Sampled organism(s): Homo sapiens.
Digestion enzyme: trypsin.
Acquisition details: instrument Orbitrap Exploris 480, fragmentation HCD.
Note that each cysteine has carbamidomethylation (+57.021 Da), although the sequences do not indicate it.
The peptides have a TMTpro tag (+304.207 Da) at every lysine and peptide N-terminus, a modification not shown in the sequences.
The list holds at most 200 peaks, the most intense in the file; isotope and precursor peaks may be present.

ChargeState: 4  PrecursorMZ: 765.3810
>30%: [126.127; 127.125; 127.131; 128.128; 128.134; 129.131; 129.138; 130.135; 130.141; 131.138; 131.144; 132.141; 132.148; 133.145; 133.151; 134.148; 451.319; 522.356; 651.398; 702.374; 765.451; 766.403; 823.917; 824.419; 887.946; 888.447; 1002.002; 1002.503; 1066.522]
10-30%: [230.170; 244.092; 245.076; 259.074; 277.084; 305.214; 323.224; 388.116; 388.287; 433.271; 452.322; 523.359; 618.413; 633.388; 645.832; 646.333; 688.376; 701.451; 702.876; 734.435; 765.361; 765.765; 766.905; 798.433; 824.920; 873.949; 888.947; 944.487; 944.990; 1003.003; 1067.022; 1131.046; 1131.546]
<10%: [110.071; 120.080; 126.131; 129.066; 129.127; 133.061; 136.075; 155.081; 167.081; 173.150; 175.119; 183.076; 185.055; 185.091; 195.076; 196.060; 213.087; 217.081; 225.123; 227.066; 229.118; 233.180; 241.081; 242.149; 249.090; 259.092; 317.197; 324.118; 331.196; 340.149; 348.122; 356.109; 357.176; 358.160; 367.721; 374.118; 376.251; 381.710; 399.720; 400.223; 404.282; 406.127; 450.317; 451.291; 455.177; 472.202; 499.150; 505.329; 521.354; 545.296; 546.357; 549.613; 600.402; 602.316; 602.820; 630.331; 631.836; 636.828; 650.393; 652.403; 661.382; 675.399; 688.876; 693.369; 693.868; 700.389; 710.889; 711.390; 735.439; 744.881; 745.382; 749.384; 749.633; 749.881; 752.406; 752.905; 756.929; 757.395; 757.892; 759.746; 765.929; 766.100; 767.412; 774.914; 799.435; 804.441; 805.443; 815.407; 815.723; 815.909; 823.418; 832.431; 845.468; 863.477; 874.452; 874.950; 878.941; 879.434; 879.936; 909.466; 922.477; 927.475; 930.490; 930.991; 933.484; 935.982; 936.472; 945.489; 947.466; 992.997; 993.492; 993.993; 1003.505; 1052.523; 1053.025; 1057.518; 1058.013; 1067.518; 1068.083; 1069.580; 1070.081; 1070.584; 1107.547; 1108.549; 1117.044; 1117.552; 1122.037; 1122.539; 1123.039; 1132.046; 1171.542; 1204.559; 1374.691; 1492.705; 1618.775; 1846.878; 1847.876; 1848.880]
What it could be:
1. QLEEERNSLQDQLDEEM[+15.9949]EAK - 99%
Mods: oxidation on M17
Chemical formula: C114[13C]14H210N30[15N]4O49S
Precursor mass error: -3.6 ppm
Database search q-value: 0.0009
Taxon: Homo sapiens
Matched peaks: reporter = 126.127, reporter = 126.131, reporter = 127.125, reporter = 127.131, reporter = 128.128, reporter = 128.134, reporter = 129.127, reporter = 129.131, reporter = 129.138, reporter = 130.135, reporter = 130.141, reporter = 131.138, reporter = 131.144, reporter = 132.141, reporter = 132.148, reporter = 133.145, reporter = 133.151, reporter = 134.148, DE-CO internal = 217.081, DE-H2O internal = 227.066, LD internal = 229.118, EE-H2O internal = 241.081, LQ internal = 242.149, QD internal = 244.092, DE internal = 245.076, EM[+15.9949]-CO internal = 249.090, EM[+15.9949]-H2O internal = 259.074, EE internal = 259.092, EM[+15.9949] internal = 277.084, whole tag = 305.214, y3-H2O 2+ = 317.197, LDE-H2O internal = 340.149, M[+15.9949]EA internal = 348.122, DEE-H2O internal = 356.109, LQD internal = 357.176, LDE internal = 358.160, y4-CH4SO 2+ = 367.721, DEE internal = 374.118, EEM[+15.9949]-H2O internal = 388.116, y4 2+ = 399.720, y4 2+ 13C = 400.223, EEM[+15.9949] internal = 406.127, b1 = 433.271, y1 = 451.319, y1 13C = 452.322, DQLD internal = 472.202, y2-NH3 = 505.329, y2 = 522.356, y2 13C = 523.359, b6 2+ = 545.296, b2 = 546.357, b7 2+ = 602.316, b7 2+ 13C = 602.820, y3-H2O = 633.388, b8-H2O 2+ = 636.828, b8 2+ = 645.832, b8 2+ 13C = 646.333, y3 = 651.398, y3 13C = 652.403, b3 = 675.399, b9-H2O 2+ = 693.369, b9-H2O 2+ 13C = 693.868, b9 2+ = 702.374, b9 2+ 13C = 702.876, y4-CH4SO = 734.435, y4-CH4SO 13C = 735.439, precursor-CH4SO 4+ = 749.384, precursor-CH4SO 4+ 13C = 749.633, precursor-CH4SO 4+ 13C2 = 749.881, b10-H2O 2+ = 757.395, b10-H2O 2+ 13C = 757.892, y4 = 798.433, y4 13C = 799.435, b4 = 804.441, b4 13C = 805.443, b11-NH3 2+ = 815.407, b11-NH3 2+ 13C = 815.909, b11 2+ = 823.917, b11 2+ 13C = 824.419, b11 2+ 13C2 = 824.920, y5-CH4SO = 863.477, b12-H2O 2+ = 878.941, b12-NH3 2+ = 879.434, b12-NH3 2+ 13C = 879.936, b12 2+ = 887.946, b12 2+ 13C = 888.447, b12 2+ 13C2 = 888.947, y5-H2O = 909.466, y5 = 927.475, b5 = 933.484, b13-NH3 2+ = 935.982, b13 2+ = 944.487, b13 2+ 13C = 944.990, b13 2+ 13C2 = 945.489, b14-H2O 2+ = 992.997, b14-NH3 2+ = 993.492, b14-NH3 2+ 13C = 993.993, b14 2+ = 1002.002, b14 2+ 13C = 1002.503, b14 2+ 13C2 = 1003.003, b14 2+ 13C3 = 1003.505, b15-H2O 2+ = 1057.518, b15-NH3 2+ = 1058.013, b15 2+ = 1066.522, b15 2+ 13C = 1067.022, b15 2+ 13C2 = 1067.518, y7-CH4SO = 1107.547, y7-CH4SO 13C = 1108.549, b16-H2O 2+ = 1122.037, b16-H2O 2+ 13C = 1122.539, b16-H2O 2+ 13C2 = 1123.039, b16 2+ = 1131.046, b16 2+ 13C = 1131.546, b16 2+ 13C2 = 1132.046, y7 = 1171.542, b17 2+ = 1204.559